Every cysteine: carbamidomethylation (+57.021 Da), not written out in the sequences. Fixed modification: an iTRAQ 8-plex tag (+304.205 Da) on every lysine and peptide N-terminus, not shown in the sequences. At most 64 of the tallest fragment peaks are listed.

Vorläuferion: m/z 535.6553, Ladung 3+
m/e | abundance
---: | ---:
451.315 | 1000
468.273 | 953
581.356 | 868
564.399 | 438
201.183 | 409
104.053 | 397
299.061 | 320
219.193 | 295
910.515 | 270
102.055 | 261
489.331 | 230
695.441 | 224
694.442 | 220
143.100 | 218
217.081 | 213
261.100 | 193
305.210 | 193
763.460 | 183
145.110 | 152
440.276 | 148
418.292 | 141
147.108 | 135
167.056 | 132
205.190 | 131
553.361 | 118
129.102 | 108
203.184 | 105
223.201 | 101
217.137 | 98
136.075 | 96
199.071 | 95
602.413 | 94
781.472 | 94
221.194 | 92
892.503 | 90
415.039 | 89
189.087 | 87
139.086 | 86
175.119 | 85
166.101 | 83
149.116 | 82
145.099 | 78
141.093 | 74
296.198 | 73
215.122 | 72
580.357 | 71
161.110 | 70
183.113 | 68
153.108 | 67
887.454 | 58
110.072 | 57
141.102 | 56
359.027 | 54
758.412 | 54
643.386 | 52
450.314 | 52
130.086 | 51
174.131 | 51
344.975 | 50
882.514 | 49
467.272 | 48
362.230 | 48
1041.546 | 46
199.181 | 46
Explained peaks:
451.315,y1
564.399,y2
695.441,y3
468.273,b1
581.356,b2
694.442,b3
781.472,b4
910.515,b5
1041.546,b6
763.460,b4-18
892.503,b5-18
440.276,a1
553.361,a2
882.514,a5
189.087,internal SE-28
199.071,internal SE-18
217.081,internal SE
102.055,imm(E)
104.053,imm(M)
136.075,imm(Y)
305.210,whole tag
Candidates:
1. YLISEMLK, probability 0.99
Precursor mass error: -1.7 ppm
Intensity explained: 57%
Bond coverage: 7 of 7
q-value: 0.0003
Measured neutral mass: 1603.944 Da

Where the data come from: Enzymatic digestion was performed using trypsin. MS/MS acquired on Q Exactive.